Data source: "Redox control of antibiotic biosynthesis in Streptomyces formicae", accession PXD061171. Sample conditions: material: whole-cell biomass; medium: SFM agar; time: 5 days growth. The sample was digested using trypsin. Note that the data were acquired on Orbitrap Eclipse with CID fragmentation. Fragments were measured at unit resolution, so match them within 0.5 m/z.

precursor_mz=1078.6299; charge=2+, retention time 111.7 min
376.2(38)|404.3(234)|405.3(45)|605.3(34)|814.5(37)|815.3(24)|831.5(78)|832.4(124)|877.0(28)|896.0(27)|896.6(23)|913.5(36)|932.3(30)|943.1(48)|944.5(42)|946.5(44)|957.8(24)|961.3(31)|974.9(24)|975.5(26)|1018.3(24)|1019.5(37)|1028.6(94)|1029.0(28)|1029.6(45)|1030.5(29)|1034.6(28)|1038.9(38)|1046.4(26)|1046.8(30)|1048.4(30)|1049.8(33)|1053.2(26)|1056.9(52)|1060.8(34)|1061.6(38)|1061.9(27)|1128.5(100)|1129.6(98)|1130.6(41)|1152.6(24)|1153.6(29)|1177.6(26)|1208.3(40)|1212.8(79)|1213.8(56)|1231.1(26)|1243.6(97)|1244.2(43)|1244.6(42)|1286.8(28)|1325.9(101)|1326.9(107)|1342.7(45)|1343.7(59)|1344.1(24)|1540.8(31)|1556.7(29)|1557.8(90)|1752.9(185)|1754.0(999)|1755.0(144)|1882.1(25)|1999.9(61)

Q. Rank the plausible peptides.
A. [TMTpro]-VPVTIVDALLPELTDRT
Match confidence: near certain, 99%

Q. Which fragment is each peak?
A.
ion	m/z
y_5	605.3
y_7	831.5
y_8	944.5
y_10	1128.5
y_11	1243.6
y_12	1342.7
y_16	1752.9
y_16^2	877.0
b_1	404.3
b_6	913.5
b_7	1028.6
b_9	1212.8
b_10	1325.9
b_6-NH3	896.6
a_1	376.2
b_1 iso1	405.3
b_9 iso1	1213.8